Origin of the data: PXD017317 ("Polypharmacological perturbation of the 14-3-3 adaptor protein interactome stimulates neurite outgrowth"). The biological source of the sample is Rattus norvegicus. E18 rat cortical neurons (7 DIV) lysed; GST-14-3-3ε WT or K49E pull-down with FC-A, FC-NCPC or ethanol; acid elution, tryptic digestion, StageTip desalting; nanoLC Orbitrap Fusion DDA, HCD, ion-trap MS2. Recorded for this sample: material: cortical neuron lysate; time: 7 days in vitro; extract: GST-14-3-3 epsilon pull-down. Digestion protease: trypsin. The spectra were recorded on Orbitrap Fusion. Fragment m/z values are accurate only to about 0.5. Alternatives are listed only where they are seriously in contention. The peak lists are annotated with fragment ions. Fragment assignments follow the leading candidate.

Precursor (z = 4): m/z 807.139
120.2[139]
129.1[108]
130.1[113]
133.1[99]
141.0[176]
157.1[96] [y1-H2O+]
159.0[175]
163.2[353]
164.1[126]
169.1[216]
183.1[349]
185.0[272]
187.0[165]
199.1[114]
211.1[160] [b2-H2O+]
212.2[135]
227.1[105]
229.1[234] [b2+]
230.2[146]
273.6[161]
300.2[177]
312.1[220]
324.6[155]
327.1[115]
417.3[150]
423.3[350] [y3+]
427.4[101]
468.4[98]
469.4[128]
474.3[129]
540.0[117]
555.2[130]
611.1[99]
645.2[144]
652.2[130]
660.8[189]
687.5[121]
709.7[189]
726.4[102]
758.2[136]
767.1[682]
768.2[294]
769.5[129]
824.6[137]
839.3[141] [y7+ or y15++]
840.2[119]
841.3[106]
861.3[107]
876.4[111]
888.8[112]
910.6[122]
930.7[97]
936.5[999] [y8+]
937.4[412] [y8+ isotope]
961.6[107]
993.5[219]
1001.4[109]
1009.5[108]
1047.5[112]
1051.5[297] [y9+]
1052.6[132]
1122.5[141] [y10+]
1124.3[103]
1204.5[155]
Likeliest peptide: IDPLTLDGLHMLNDPDMVLADPATEDTFR 90%
Formula: C140H221N35O48S2
Monoisotopic mass: 3224.5370 Da
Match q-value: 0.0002
Observed mass: 3224.527 Da